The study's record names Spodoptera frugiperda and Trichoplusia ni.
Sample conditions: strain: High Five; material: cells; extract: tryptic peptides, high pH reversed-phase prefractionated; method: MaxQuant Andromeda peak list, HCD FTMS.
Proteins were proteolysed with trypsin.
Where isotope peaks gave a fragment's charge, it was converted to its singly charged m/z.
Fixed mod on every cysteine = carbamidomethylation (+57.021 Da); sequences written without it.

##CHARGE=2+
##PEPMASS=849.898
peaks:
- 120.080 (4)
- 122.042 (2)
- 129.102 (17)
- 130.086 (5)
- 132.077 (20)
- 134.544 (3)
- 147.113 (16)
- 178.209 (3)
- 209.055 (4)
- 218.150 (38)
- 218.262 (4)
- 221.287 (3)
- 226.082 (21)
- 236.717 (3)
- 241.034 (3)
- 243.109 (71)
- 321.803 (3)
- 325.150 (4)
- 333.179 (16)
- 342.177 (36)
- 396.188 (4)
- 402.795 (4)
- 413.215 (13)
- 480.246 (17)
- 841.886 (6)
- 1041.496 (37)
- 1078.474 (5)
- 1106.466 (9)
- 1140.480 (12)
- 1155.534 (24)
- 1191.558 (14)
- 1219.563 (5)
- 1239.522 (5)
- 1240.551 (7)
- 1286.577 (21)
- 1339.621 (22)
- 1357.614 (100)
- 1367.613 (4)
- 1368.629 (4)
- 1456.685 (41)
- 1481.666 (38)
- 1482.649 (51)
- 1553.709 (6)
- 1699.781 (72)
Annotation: nothing assigned
Potential peptides: no confident match